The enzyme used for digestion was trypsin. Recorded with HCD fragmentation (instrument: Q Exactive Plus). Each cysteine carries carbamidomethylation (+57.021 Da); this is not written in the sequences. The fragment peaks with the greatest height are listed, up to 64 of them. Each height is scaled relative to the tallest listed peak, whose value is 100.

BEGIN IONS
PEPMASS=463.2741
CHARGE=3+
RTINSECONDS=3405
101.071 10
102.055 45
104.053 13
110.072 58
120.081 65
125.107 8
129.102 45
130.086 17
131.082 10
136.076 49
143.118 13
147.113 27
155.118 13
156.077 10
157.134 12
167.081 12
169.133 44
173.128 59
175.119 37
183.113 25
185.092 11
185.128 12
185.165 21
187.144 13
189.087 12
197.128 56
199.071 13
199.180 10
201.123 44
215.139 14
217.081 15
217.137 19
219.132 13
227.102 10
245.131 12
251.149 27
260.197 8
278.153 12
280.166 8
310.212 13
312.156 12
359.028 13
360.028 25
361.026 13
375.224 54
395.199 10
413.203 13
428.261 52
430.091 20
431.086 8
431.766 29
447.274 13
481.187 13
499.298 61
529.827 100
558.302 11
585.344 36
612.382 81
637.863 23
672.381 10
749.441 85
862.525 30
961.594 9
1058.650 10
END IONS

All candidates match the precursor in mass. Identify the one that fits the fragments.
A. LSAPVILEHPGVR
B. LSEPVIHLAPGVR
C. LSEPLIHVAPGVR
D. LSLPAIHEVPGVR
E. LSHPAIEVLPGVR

Best fit: B
b and y ions matched to peaks: 4 for A, 13 for B, 8 for C, 4 for D and 4 for E.

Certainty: firm
Peaks accounted for: 529.827 [y10^2] | 749.441 [y7] | 612.382 [y6] | 499.298 [y5] | 173.128 [a2] | 110.072 [imm H] | 197.128 [int. PV] | 375.224 [y7^2] | 428.261 [y4] | 102.055 [imm E] | 169.133 [int. PV-CO] | 201.123 [b2] | 175.119 [y1] | 585.344 [y11-H2O^2] | 862.525 [y8] | 431.766 [y8^2] | 251.149 [int. IH] | 183.113 [b2-H2O] | 637.863 [y12^2] | 217.081 [int. SE] | 199.071 [int. SE-H2O] | 413.203 [int. SEPV] | 310.212 [int. PVI] | 447.274 [int. PVIH] | 189.087 [int. SE-CO] | 185.128 [int. LA] | 312.156 [b3-H2O] | 157.134 [int. LA-CO] | 1058.650 [y10] | 227.102 [int. EP] | 961.594 [y9]